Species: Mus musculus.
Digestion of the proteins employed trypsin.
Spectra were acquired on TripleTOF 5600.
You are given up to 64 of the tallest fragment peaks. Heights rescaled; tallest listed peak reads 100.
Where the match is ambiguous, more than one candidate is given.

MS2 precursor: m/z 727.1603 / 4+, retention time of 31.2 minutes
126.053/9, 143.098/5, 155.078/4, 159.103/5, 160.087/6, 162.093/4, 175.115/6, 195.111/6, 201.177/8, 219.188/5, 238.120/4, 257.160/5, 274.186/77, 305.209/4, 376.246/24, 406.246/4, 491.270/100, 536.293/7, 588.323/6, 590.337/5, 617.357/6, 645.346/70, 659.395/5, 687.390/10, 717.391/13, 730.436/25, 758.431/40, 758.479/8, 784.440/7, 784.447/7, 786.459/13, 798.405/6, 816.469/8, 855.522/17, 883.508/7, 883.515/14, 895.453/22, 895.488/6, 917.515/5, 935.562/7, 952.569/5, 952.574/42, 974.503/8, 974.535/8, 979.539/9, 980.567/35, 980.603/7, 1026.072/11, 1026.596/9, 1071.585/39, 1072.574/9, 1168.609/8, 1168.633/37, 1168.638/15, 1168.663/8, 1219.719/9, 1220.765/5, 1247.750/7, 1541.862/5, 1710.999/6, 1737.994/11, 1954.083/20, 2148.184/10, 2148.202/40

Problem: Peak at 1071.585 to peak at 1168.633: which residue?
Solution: Observed 97.048, residue mass 97.053, matched to proline (P).

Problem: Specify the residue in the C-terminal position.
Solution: It is arginine (R).

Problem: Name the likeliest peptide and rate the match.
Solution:
  (itraq8)-ADPGIPPPPRAPAPVPPGTVTQVDVR: 99%

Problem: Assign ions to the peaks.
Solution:
175.115 → y1 +R
274.186 → y2 +V
195.111 → y3 2+ +D
717.391 → y6 +TQV
816.469 → y7 +V
917.515 → y8 +T
974.535 → y9 +G
1071.585 → y10 +P
536.293 → y10 2+
1168.633 → y11 +P
1954.083 → y19
1026.072 → y20 2+ +P
2148.184 → y21 +P
376.246 → b1 +(itraq8)-A
491.270 → b2 +D
588.323 → b3 +P
645.346 → b4 +G
758.431 → b5 +I
687.390 → b11 2+
1541.862 → b13 +PA
1737.994 → b15 +PV
257.160 → y2-NH3
617.357 → a4
730.436 → a5
590.337 → PPRAPA internal